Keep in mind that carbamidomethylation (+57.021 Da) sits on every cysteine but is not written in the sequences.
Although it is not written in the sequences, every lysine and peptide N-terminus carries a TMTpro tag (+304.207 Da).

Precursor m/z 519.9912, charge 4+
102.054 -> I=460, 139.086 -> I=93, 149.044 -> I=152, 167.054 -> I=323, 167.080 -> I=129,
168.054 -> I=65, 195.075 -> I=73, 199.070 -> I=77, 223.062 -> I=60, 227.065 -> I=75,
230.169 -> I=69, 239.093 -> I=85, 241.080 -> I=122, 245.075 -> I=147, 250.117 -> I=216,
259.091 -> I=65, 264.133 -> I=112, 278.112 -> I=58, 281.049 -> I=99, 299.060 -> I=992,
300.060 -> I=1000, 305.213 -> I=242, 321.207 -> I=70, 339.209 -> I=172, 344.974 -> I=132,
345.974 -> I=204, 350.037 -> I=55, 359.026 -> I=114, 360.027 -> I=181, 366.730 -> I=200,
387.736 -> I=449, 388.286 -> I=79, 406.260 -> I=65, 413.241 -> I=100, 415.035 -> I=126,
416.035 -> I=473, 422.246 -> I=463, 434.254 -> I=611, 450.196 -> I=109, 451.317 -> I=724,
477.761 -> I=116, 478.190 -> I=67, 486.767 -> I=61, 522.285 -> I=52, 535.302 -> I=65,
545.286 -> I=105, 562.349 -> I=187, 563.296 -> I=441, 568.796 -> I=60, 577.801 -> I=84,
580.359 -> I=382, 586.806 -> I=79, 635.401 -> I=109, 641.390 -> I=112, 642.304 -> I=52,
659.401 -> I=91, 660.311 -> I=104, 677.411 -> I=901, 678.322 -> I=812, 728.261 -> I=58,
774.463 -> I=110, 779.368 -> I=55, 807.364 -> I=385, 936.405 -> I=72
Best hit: EEDEEAES[Phospho]PPEK (high)
Elemental formula: C72[13C]14H136N15[15N]4O37P
Matched intensity: 55%
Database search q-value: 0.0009
Measured neutral mass: 2075.936 Da
Order not shown by the fragments: A6-S8
Peak assignments:
102.054 -> I=460 <imm. E>, 139.086 -> I=93 <?>, 149.044 -> I=152 <?>, 167.054 -> I=323 <?>, 167.080 -> I=129 <?>,
168.054 -> I=65 <?>, 195.075 -> I=73 <?>, 199.070 -> I=77 <?>, 223.062 -> I=60 <?>, 227.065 -> I=75 <internal-ED-H2O>,
230.169 -> I=69 <?>, 239.093 -> I=85 <?>, 241.080 -> I=122 <internal-EE-H2O>, 245.075 -> I=147 <internal-ED>, 250.117 -> I=216 <?>,
259.091 -> I=65 <internal-EE>, 264.133 -> I=112 <?>, 278.112 -> I=58 <?>, 281.049 -> I=99 <?>, 299.060 -> I=992 <?>,
300.060 -> I=1000 <?>, 305.213 -> I=242 <whole tag>, 321.207 -> I=70 <?>, 339.209 -> I=172 <y3++>, 344.974 -> I=132 <?>,
345.974 -> I=204 <?>, 350.037 -> I=55 <?>, 359.026 -> I=114 <?>, 360.027 -> I=181 <?>, 366.730 -> I=200 <?>,
387.736 -> I=449 <y4++>, 388.286 -> I=79 <?>, 406.260 -> I=65 <a1+>, 413.241 -> I=100 <?>, 415.035 -> I=126 <?>,
416.035 -> I=473 <?>, 422.246 -> I=463 <y5-H3PO4++>, 434.254 -> I=611 <b1+>, 450.196 -> I=109 <?>, 451.317 -> I=724 <y1+>,
477.761 -> I=116 <?>, 478.190 -> I=67 <?>, 486.767 -> I=61 <y6-H3PO4++>, 522.285 -> I=52 <y7-H3PO4++>, 535.302 -> I=65 <a2+>,
545.286 -> I=105 <b2-H2O+>, 562.349 -> I=187 <y2-H2O+>, 563.296 -> I=441 <b2+>, 568.796 -> I=60 <?>, 577.801 -> I=84 <?>,
580.359 -> I=382 <y2+>, 586.806 -> I=79 <y8-H3PO4++>, 635.401 -> I=109 <?>, 641.390 -> I=112 <?>, 642.304 -> I=52 <?>,
659.401 -> I=91 <y3-H2O+>, 660.311 -> I=104 <b3-H2O+>, 677.411 -> I=901 <y3+>, 678.322 -> I=812 <b3+>, 728.261 -> I=58 <?>,
774.463 -> I=110 <y4+>, 779.368 -> I=55 <a4+>, 807.364 -> I=385 <b4+>, 936.405 -> I=72 <b5+>

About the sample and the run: Recorded for this sample: fraction: 1. Peptides were produced with trypsin as the protease. Method used for fragmentation: HCD.